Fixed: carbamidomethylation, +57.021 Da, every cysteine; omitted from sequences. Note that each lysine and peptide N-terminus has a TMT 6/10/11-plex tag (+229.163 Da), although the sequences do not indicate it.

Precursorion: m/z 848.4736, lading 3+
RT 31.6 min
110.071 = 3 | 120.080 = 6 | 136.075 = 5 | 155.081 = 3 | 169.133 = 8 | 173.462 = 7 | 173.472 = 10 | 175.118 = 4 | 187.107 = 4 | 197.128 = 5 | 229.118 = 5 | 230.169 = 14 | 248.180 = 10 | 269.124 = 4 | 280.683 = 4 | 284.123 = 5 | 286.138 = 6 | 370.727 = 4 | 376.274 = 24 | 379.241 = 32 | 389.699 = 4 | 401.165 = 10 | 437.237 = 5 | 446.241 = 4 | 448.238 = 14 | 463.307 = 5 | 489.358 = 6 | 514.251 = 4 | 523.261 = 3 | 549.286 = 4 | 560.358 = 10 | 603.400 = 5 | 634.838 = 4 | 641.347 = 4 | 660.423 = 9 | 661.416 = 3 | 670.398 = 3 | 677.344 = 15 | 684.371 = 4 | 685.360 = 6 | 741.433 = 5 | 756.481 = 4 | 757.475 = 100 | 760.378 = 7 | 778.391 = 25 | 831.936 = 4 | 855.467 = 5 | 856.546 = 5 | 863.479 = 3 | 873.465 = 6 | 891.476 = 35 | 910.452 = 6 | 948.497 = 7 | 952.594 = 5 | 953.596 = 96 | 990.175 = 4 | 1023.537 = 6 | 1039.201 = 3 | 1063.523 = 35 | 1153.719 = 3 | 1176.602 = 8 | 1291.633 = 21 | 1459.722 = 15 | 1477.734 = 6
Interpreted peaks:
y1 +K: 376.274
y2 +I: 489.358
y3 +N: 603.400
y4 +G: 660.423
y5 +P: 757.475
y5^2: 379.241
y6 +V: 856.546
y7 +P: 953.596
y9 +SI: 1153.719
b1 +W(+31.99): 448.238
b2 +T: 549.286
b3 +Q: 677.344
b4 +T: 778.391
b5 +I: 891.476
b6 +G: 948.497
b7 +D: 1063.523
b8 +L: 1176.602
b9 +D: 1291.633
b11 +VS: 1477.734
y5-17^2: 370.727
b4-18: 760.378
b5-18: 873.465
b11-18: 1459.722
a5: 863.479
internal PG: 155.081
internal PV-28: 169.133
internal VS: 187.107
internal PV: 197.128
internal DL: 229.118
internal PGN: 269.124
internal IGD: 286.138
internal GDLD: 401.165
whole tag: 230.169
First choice: W(+31.99)TQTIGDLDVSIPVPGNIK
Certainty: 0.90
PTMs: dioxidation on W1
Error: -2.3 ppm
Matched intensity: 78%
Bonds covered: 18 of 18
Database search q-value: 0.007
Protein: Nuclear movement protein nudC (CTHT_0060780, G0SF47)
Protein positions: 52-70
Species: Chaetomium thermophilum

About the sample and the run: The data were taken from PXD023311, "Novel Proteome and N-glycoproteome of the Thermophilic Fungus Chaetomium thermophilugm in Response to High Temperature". The biological material was derived from Thermochaetoides thermophila. Sample conditions: strain: CGMCC 3.17990; material: mycelium; medium: CCM medium; time: 3 days growth; temperature: 30, 50 and 55 °C mixed in one TMT set; fraction: 10. Protein cleavage by trypsin. Which instrument and fragmentation? Q Exactive Plus and HCD.